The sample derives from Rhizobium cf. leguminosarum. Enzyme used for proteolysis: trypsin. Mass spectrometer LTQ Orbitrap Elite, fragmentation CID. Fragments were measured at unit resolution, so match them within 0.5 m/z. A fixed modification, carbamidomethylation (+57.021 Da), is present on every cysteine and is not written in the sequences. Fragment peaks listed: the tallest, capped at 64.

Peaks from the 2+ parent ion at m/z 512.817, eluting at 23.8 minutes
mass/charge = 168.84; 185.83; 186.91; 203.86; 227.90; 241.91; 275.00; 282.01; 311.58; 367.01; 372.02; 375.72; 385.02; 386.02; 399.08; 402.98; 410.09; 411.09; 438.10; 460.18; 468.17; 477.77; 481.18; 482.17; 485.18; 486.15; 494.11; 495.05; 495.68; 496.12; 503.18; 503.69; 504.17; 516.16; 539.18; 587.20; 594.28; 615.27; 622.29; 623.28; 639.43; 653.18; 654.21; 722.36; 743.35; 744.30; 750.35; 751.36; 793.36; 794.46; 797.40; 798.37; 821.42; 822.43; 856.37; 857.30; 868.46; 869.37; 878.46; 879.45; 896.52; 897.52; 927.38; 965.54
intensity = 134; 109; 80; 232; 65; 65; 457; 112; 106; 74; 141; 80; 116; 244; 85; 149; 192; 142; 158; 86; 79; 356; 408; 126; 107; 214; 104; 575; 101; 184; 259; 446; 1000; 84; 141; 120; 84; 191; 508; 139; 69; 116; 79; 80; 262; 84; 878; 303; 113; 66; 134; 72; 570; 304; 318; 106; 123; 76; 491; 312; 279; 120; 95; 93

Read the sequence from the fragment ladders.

Converting the precursor at m/z 512.817 (2+) to neutral mass gives 1023.619 Da.

From the C-terminus, the y series, with water plus one proton (19.018) as its origin:
y2 203.86: +184.84 = perhaps A + N, or G + K/Q (order unknown)
y3 275.00: +71.14 = A
y4 402.98: +127.98 = K/Q
y5 516.16: +113.18 = L/I
y6 587.20: +71.04 = A
y8 797.40: +210.20 = perhaps L/I + P (order unknown)
y9 868.46: +71.06 = A
Gap from the last y ion to MH+: 156.17 = R

Stepping through the b ions from the N-terminus, beginning from a proton (1.007):
b2 227.90: +226.89 = perhaps A + R, or K/Q + V, or L/I + N (order unknown)
b4 438.10: +210.20 = perhaps L/I + P (order unknown)
b6 622.29: +184.19 = perhaps A + L/I, or P + S (order unknown)
b7 750.35: +128.06 = K/Q
b8 821.42: +71.07 = A
b9 878.46: +57.04 = G
Going from the last b ion to the whole peptide (MH+ minus water): 128.16 = K/Q

The steps fix RA[gap 210.20]AL(K/Q)AG(K/Q), where a mass stands for residues that they leave open. L = Leu or Ile.

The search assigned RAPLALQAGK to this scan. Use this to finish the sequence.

The gap of 210.20 is PL, calculated 210.137.
Total: 1023.619 Da calculated, 1023.619 Da from the precursor.

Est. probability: 99%
Annotation:
* 203.86 = y2
* 275.00 = y3
* 402.98 = y4
* 516.16 = y5
* 587.20 = y6
* 797.40 = y8
* 399.08 = y8(2+)
* 868.46 = y9
* 227.90 = b2
* 438.10 = b4
* 622.29 = b6
* 750.35 = b7
* 375.72 = b7(2+)
* 821.42 = b8
* 878.46 = b9
* 385.02 = y4-H2O
* 410.09 = a4
* 594.28 = a6
* 722.36 = a7
* 793.36 = a8
* 504.17 = precursor-H2O(2+)
* 623.28 = b6 M+1
* 751.36 = b7 M+1
* 798.37 = y8 M+1
* 822.43 = b8 M+1
* 869.37 = y9 M+1
* 879.45 = b9 M+1